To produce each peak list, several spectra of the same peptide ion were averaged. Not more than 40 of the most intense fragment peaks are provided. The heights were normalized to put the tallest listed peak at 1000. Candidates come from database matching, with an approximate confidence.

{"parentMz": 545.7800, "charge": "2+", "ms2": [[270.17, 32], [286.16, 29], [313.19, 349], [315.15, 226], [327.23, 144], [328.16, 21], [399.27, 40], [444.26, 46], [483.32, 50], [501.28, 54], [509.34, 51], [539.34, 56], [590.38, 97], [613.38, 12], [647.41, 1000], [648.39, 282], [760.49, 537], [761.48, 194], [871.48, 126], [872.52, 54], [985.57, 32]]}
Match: DSQIGAWVSK 0.90
Modifications: none
Formula: C48H75N13O16
Theoretical neutral mass: 1089.5455 Da
Intensity explained: 86%
Bonds covered: 3 of 9
Source protein: Pyridoxine/pyridoxamine 5'-phosphate oxidase (pdxH, P0AFI7)
Location: 136-145
Organism: Escherichia coli
Labelled peaks: [(647.41, "y6"), (760.49, "y7"), (313.19, "b3-H2O"), (648.39, "y6 M+1"), (315.15, "y3-H2O or y6-H2O^2"), (761.48, "y7 M+1"), (871.48, "y8-NH3"), (590.38, "y5"), (872.52, "y8-NH3 M+1"), (483.32, "b5-H2O"), (444.26, "b4")]

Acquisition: Sample origin: Escherichia coli. Fragmentation: HCD. Expect fragment mass errors of up to 0.5 m/z.